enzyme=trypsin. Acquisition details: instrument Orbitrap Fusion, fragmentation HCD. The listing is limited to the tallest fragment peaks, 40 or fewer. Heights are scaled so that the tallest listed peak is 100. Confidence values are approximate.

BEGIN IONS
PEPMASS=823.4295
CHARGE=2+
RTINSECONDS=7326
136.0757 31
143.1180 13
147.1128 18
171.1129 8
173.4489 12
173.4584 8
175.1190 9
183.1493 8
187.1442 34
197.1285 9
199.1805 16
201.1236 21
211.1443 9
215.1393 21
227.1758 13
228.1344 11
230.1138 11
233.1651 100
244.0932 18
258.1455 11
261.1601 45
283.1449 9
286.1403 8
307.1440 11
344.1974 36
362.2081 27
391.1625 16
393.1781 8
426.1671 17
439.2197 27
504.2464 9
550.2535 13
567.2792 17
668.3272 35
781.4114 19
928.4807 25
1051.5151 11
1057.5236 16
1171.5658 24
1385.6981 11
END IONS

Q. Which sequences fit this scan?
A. FITLNEFLTQYEK - very high

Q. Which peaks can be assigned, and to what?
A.
m/z 233.1651: a2
m/z 261.1601: b2
m/z 344.1974: b3-H2O
m/z 668.3272: y5
m/z 187.1442: int(IT-CO)
m/z 136.0757: imm(Y)
m/z 362.2081: b3
m/z 439.2197: y3
m/z 928.4807: y7
m/z 1171.5658: y9
m/z 215.1393: int(IT)
m/z 781.4114: y6
m/z 147.1128: y1
m/z 244.0932: int(NE)
m/z 567.2792: y4
m/z 391.1625: int(NEF)
m/z 1057.5236: y8
m/z 550.2535: y4-NH3
m/z 1385.6981: y11
m/z 230.1138: int(TQ)
m/z 228.1344: int(LN)
m/z 258.1455: y2-H2O
m/z 197.1285: int(IT-H2O)
m/z 504.2464: int(LNEF)
m/z 393.1781: int(TQY)

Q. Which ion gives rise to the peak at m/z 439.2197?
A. m/z 439.2197 is due to y3, that is, the last 3 residues (YEK), charge 1+.